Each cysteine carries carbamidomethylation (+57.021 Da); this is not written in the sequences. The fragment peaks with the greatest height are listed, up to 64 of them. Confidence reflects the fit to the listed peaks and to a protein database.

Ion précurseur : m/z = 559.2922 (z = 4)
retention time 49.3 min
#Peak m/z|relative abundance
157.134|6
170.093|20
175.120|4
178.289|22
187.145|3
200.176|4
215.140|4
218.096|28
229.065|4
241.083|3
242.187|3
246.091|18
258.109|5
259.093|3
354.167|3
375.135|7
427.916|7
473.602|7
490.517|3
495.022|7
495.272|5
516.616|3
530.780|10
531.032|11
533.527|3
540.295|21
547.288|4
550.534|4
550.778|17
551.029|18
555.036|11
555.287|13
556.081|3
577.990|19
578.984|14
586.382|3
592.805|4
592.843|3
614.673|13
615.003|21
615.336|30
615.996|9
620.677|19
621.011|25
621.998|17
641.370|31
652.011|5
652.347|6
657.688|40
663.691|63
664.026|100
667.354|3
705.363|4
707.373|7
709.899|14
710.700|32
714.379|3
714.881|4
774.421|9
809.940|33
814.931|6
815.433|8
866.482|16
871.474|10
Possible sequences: {"NMEQIAEHPLEENLAALRR": "99%"}
Elemental formula: C94H156N30O31S | Theoretical neutral mass: 2233.1273 Da | Precursor mass error: +5.5 ppm | Matched intensity: 57% | Backbone bonds with an ion: 11 of 18 | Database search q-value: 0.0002 | Taxon: Escherichia coli | Residues whose order the peaks leave open: L10-L14, A15-R18
Matched peaks: 175.120 [y1]; 586.382 [y5]; 592.843 [y10(2+)]; 641.370 [y11(2+)]; 427.916 [y11(3+)]; 709.899 [y12(2+)]; 473.602 [y12(3+)]; 774.421 [y13(2+)]; 516.616 [y13(3+)]; 809.940 [y14(2+)]; 540.295 [y14(3+)]; 866.482 [y15(2+)]; 577.990 [y15(3+)]; 620.677 [y16(3+)]; 663.691 [y17(3+)]; 707.373 [y18(3+)]; 530.780 [y18(4+)]; 246.091 [b2]; 375.135 [b3]; 229.065 [b2-NH3]; 218.096 [a2]; 555.036 [p-NH3(4+)]; 531.032 [y18(4+)+i]; 555.287 [p-NH3(4+)+i]; 621.011 [y16(3+)+i]; 664.026 [y17(3+)+i]

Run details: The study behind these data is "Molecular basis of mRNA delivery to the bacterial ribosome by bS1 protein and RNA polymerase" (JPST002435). Sample from Escherichia coli. The study examines how the 30S ribosomal subunit is recruited to mRNAs by ribosomal protein bS1 and RNA polymerase, combining cryo-EM, single-molecule fluorescence and whole-cell cross-linking mass spectrometry. These runs are peptide size-exclusion fractions of one cross-linked E. coli sample enriched by RNA polymerase (RpoB) pull-down, each injected once or twice. Digested with trypsin. Fragmentation: HCD; instrument: Orbitrap Fusion Lumos.